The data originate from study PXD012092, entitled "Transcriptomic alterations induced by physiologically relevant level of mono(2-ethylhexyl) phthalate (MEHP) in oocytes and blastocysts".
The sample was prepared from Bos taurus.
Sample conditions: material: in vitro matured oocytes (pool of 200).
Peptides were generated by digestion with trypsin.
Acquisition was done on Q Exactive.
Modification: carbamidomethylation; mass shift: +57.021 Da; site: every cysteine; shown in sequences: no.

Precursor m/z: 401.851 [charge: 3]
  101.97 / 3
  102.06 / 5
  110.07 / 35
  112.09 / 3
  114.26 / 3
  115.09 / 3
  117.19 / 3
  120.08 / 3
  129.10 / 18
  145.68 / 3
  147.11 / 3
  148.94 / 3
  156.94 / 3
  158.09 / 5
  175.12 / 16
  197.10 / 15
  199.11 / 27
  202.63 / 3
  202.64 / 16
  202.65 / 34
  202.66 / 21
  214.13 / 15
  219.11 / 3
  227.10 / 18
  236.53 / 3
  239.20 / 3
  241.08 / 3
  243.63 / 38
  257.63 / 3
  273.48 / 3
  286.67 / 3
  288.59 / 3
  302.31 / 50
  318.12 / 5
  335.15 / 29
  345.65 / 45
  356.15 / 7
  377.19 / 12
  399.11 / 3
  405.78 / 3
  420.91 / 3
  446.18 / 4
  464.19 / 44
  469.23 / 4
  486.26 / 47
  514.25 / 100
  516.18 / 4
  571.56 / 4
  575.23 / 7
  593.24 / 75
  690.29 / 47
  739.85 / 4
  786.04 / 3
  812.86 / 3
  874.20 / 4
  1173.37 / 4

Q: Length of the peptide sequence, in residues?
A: 9 amino acid residues.

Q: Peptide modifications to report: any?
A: No modification to report.

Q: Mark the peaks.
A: {"175.12": "y1", "335.15": "y2", "464.19": "y3", "593.24": "y4", "690.29": "y5", "345.65": "y5 2+", "214.13": "b2", "377.19": "b3", "514.25": "b4", "257.63": "b4 2+", "158.09": "y1-NH3", "318.12": "y2-NH3", "446.18": "y3-H2O", "575.23": "y4-H2O", "197.10": "b2-NH3", "486.26": "a4", "199.11": "int. PE-CO", "227.10": "int. PE", "356.15": "int. PEE", "516.18": "int. PEEC", "102.06": "Imm-E", "110.07": "Imm-H", "112.09": "Imm-R-NH3"}

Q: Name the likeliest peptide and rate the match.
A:
  GRYHPEECR [secure, 99%]

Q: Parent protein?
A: Beta-1,4-galactosyltransferase (B4GALT4, F6RH18), residues 111 to 119.

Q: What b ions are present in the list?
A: b2, b3 and b4.

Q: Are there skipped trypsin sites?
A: 1 altogether: after R2.

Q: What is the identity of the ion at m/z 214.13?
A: m/z 214.13 is assigned as b2, that is, the first 2 residues (GR), charge 1+.